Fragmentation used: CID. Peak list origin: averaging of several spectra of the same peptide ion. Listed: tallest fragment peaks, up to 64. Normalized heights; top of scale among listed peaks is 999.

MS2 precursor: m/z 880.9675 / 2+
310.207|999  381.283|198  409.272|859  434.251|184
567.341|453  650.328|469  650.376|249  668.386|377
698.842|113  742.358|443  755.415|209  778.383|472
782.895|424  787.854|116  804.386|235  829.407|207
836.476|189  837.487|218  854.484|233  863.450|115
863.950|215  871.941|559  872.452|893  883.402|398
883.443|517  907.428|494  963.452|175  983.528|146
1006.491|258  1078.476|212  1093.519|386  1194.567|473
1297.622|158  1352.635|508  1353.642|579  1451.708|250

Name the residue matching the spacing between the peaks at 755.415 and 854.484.
gap=99.069; residue=valine (V); residue mass=99.068

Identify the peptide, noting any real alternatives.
{"PVLVGTTSVEQSESLSK": "firm"}

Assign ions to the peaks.
434.251: y4, 650.328: y6, 778.383: y7, 907.428: y8, 1006.491: y9, 1093.519: y10, 1194.567: y11, 1352.635: y13, 1451.708: y14, 782.895: y15^2+, 310.207: b3, 409.272: b4, 567.341: b6, 668.386: b7, 755.415: b8, 854.484: b9, 983.528: b10, 650.376: b7-H2O, 836.476: b9-H2O, 381.283: a4, 871.941: prec-H2O^2+, 872.452: prec-NH3^2+, 1353.642: y13 M+1

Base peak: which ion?
Ion: b3. m/z: 310.207. Corresponds to the first 3 residues (PVL), charge 1+.